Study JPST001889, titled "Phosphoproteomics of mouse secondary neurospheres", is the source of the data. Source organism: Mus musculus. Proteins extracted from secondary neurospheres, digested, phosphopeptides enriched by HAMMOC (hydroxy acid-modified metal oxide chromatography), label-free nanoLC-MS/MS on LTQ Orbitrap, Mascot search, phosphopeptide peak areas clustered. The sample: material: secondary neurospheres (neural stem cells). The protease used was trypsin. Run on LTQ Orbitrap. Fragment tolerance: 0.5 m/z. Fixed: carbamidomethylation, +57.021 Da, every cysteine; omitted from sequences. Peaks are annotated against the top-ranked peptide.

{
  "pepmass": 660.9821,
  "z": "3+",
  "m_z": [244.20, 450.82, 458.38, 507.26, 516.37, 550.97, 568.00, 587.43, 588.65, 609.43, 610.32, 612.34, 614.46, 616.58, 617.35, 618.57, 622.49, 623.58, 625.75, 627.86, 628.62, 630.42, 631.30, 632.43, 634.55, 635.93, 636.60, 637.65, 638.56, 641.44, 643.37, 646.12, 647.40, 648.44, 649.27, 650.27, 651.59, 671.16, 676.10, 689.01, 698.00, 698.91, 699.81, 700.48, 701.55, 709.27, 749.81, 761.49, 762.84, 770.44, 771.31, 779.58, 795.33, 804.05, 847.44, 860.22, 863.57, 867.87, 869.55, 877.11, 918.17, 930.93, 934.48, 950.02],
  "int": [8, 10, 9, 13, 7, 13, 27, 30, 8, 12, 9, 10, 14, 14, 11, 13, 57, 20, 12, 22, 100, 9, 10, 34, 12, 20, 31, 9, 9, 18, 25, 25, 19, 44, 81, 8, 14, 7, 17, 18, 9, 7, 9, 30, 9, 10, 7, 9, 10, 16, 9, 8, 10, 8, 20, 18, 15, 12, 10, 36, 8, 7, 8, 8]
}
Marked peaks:
- y2, 244.20
- y4, 458.38
- y5, 587.43
- y6, 700.48
- y7, 863.57
- y10 2+, 568.00
- y11 2+, 618.57
- y13 2+, 770.44
- y15 2+, 877.11
- y16 2+, 934.48
- b7, 847.44
- b9 2+, 516.37
- b11 2+, 641.44
- b12 2+, 698.00
- b16 2+, 918.17
- b6-H3PO4, 648.44
- b11-H2O 2+, 632.43
- b12-H3PO4 2+, 649.27
- b5 or y11-H2O 2+, 609.43
- precursor-H3PO4 3+, 628.62
- y6 isotope, 701.55
Putative IDs: {"LDNVS[+79.9663]HTPSSYIETLPK": "65%", "LDNVSHT[+79.9663]PSSYIETLPK": "30%"}
From protein: Nucleosome assembly protein 1-like 4 (Nap1l4, Q78ZA7)
Observed mass: 1979.924 Da